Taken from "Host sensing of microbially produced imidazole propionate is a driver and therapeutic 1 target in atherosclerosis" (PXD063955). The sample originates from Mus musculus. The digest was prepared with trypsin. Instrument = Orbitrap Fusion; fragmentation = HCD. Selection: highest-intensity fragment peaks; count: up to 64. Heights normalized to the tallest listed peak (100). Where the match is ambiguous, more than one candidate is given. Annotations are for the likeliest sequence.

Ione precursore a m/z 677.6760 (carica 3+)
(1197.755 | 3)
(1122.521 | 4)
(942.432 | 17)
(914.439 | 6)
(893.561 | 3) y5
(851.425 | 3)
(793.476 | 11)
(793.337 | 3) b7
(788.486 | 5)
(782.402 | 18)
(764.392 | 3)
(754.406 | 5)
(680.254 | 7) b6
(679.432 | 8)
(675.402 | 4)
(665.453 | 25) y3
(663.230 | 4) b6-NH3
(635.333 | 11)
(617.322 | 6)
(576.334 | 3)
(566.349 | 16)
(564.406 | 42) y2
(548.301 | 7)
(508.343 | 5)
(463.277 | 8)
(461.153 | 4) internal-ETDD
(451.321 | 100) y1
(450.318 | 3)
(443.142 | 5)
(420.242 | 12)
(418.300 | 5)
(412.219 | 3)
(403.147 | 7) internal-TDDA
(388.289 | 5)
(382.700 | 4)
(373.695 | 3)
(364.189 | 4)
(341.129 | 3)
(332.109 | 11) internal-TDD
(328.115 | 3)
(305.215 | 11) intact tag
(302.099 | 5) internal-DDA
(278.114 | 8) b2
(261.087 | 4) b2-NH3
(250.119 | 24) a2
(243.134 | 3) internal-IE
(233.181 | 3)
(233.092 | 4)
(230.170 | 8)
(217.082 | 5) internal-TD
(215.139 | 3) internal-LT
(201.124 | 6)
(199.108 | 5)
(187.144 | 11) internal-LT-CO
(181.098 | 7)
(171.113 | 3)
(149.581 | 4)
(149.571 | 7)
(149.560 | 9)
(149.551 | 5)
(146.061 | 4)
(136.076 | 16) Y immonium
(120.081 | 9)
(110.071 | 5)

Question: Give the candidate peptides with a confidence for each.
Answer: NYTDDAIETDDLTIK[TMTpro], 99%

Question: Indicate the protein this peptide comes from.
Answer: Proteasome subunit alpha type-7 (Psma7, Q9Z2U0), residues 175 to 189.